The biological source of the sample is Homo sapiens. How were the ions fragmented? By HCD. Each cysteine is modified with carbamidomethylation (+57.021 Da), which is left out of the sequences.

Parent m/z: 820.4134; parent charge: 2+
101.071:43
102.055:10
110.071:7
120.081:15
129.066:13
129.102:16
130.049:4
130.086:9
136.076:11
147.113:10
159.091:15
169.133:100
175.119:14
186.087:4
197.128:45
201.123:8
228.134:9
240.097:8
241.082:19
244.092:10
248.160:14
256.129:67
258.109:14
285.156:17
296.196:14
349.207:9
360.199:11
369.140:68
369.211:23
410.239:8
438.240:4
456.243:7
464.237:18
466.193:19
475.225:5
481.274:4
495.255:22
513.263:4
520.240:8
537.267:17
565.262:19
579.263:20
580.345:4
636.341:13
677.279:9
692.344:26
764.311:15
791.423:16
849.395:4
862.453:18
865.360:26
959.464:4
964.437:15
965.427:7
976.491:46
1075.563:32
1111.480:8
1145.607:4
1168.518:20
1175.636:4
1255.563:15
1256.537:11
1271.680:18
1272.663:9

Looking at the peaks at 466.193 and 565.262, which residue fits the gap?
Taking the difference yields 99.069, in agreement with valine (V), residue mass 99.068.

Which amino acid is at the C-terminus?
It is lysine (K).

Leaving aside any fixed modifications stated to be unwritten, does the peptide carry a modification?
Yes, specifically cyclisation to pyroglutamate on the N-terminus.

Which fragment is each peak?
y(1) +K at 147.113, y(2) +T at 248.160, y(3) +T at 349.207, y(4) +D at 464.237, y(5) +D at 579.263, y(6) +I at 692.344, y(7) +V at 791.423, y(8) +A at 862.453, y(9) +N at 976.491, y(10) +V at 1075.563, y(12) +PV at 1271.680, y(12)++ at 636.341, b(2) +(-17.03)-QE at 241.082, b(3) +Q at 369.140, b(4) +P at 466.193, b(5) +V at 565.262, y(1)-H2O at 129.102, y(1)-NH3 at 130.086, y(9)-NH3 at 959.464, a(5) at 537.267, int(VNA) at 285.156, int(PVV) at 296.196, int(PVVN) at 410.239, int(PVVNA) at 481.274, int(PVVNAV) at 580.345, Q immonium at 101.071, E immonium at 102.055

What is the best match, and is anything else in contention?
(-17.03)-QEQPVVNAVIDDTTK (0.99)

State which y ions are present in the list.
y1, y2, y3, y4, y5, y6, y7, y8, y9, y10 and y12.

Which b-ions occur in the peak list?
b2, b3, b4 and b5.

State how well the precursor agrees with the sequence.
theoretical_mz=820.4123; error=+1.3 ppm.